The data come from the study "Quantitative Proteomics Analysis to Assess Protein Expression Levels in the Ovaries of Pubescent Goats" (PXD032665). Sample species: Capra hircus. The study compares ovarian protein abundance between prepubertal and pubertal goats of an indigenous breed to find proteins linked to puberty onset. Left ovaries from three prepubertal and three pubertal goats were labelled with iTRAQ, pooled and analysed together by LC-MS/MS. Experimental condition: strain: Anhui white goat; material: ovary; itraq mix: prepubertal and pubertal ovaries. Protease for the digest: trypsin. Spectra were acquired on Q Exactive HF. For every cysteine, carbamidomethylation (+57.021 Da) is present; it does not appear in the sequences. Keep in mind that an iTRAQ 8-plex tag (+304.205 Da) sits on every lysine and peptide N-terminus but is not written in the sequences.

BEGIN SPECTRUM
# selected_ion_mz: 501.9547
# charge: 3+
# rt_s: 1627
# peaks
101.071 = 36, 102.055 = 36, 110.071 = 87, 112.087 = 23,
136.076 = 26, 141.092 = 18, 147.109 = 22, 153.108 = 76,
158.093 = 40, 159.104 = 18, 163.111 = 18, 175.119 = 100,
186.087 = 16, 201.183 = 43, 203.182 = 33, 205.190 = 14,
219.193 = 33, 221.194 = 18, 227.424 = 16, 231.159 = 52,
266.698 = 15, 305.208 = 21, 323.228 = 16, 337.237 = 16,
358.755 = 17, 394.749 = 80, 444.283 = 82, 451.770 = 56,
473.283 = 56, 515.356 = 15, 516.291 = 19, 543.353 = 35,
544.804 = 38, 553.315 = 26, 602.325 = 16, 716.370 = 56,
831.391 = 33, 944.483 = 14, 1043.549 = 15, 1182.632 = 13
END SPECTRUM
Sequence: RVLDNEGQLR
ID confidence: 99%
Modified residues: only the fixed ones
Formula: C56[13C]7H110N21[15N]O20
Calculated mass: 1502.8472 Da
Precursor mass error: -3.3 ppm
Matched intensity: 54%
Bond coverage: 8 of 9
Residues whose order the peaks leave open: Q8-L9
Peak annotations: y1 = 175.119, y4 = 473.283, y5 = 602.325, y6 = 716.370, y7 = 831.391, y8 = 944.483, y9 = 1043.549, b1++ = 231.159, b3++ = 337.237, b4++ = 394.749, b5++ = 451.770, b6++ = 516.291, b7++ = 544.804, y1-NH3 = 158.093, b2-NH3 = 543.353, int(GQ) = 186.087, immonium Q = 101.071, immonium E = 102.055, immonium R-NH3 = 112.087